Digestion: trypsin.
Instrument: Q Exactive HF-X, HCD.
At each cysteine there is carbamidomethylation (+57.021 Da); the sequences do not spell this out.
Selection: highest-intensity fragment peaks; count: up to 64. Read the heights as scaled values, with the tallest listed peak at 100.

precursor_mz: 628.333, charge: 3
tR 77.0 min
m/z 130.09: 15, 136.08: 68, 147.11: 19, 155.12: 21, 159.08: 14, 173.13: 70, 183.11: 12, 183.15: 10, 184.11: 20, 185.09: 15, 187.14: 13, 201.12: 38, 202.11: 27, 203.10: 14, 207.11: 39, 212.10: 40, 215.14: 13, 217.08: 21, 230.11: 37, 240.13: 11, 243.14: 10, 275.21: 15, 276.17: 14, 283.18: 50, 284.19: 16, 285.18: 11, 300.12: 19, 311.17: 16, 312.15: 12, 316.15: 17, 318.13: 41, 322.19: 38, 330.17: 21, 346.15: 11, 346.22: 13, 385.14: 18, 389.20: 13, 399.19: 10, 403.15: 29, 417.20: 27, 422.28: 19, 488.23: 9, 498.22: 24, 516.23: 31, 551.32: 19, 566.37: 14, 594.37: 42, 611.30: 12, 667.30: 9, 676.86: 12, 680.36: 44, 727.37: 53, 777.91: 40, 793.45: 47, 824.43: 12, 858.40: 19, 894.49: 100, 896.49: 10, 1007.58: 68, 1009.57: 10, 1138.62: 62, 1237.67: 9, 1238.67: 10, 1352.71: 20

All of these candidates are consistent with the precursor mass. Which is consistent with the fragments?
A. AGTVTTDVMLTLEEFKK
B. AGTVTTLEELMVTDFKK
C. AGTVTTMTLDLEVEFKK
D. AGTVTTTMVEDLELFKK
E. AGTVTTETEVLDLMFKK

A: AGTVTTDVMLTLEEFKK. The matched b and y ions number 14 for A, 7 for B, 8 for C, 7 for D and 7 for E.

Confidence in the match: near certain
Fragment assignments: y1 +K 147.11 | y2 +K 275.21 | y3 +F 422.28 | y4 +E 551.32 | y5 +E 680.36 | y6 +L 793.45 | y7 +T 894.49 | y8 +L 1007.58 | y9 +M 1138.62 | y10 +V 1237.67 | y11 +D 1352.71 | y11++ 676.86 | y13++ +TT 777.91 | b3 +AGT 230.11 | y1-NH3 130.09 | b3-H2O 212.10 | b4-H2O 311.17 | b8-H2O 727.37 | b9-H2O 858.40 | internal GT 159.08 | internal TV-CO 173.13 | internal TV-H2O 183.11 | internal TT-H2O 185.09 | internal LT-CO 187.14 | internal TV 201.12 | internal TT 203.10 | internal LT 215.14 | internal TD 217.08 | internal LE 243.14 | internal FK 276.17 | internal TTD-H2O 300.12 | internal TDV 316.15 | internal TTD 318.13 | internal DVM 346.15 | internal VTTD 417.20